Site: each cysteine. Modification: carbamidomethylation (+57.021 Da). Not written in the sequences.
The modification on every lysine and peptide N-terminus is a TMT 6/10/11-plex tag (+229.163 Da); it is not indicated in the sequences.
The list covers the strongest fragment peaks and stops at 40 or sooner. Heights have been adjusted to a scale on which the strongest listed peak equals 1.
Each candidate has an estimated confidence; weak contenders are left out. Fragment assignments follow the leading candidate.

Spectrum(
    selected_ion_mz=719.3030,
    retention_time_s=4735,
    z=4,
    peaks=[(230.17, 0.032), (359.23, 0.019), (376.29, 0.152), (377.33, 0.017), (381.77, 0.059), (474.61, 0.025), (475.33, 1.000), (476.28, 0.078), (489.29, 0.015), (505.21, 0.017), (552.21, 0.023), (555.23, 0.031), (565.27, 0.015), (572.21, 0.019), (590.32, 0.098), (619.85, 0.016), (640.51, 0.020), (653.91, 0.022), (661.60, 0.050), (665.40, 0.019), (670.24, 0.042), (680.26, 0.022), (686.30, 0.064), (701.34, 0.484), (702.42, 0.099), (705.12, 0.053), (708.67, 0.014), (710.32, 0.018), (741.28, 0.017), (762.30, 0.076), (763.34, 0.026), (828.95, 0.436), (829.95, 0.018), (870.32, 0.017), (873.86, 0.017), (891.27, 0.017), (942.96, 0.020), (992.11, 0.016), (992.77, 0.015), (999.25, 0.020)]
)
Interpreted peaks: y6 2+ (381.77) | y4 (552.21) | b3 (555.23) | y6 (762.30) | y6 13C (763.34) | b7 (999.25)
Sequence: EPVADEEEEDS[Phospho]DDDVEPITEFR
Confidence: 90%
Modifications: phosphorylation on S11
Chemical formula: C114[13C]4H178N26[15N]O54P
Calculated mass: 2873.1855 Da
Precursor error: -0.9 ppm
Explained intensity: 7%
Bond coverage: 4 of 21
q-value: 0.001
Species: Homo sapiens
Precursor neutral mass: 2873.183 Da
Residues the ladder does not order: E1-V3, A4-E7, E8-E16, P17-I18, T19-R22

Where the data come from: Origin (species): Homo sapiens. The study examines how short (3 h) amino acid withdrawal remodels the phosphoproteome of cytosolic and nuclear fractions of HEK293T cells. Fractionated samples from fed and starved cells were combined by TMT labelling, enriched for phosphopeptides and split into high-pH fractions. Sample conditions: strain: HEK293T; material: cells; extract: phosphopeptide enrichment (Fe-NTA); fraction: 2. Proteins were subjected to digestion with trypsin. The instrument was Orbitrap Fusion Lumos, and the fragmentation method was CID. Fragment masses are of low resolution, good to about 0.5 m/z.